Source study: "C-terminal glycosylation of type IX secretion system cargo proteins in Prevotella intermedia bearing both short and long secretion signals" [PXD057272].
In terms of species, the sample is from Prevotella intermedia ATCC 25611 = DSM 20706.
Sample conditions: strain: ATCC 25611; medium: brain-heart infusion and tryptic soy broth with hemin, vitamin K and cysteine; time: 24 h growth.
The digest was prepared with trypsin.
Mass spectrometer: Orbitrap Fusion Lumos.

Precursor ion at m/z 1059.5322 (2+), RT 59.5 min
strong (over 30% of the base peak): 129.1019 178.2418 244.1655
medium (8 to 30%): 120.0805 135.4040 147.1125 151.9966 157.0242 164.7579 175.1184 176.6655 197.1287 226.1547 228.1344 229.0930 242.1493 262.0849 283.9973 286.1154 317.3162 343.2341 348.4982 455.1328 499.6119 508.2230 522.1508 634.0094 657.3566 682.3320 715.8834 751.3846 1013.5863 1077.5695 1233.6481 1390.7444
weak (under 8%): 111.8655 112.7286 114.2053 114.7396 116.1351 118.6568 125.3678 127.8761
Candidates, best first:
1. NNGGGSLQEAINIVNM(+15.99)FVPK - high
PTMs: oxidation on M16 | Matched intensity: 44% | Cleavages seen: 8 of 19 | Measured neutral mass: 2117.050 Da | Residues the ladder does not order: G4-Q8, E9-I11, N12-V14, N15-F17
Peak labels:
120.08 → immonium F
129.10 → y1-H2O
147.11 → y1
226.15 → y2-H2O
229.09 → b2
244.17 → y2
286.12 → b3
343.23 → y3
508.22 → int(VNM(+15.99)F)
751.38 → y6
1077.57 → y9
1390.74 → y12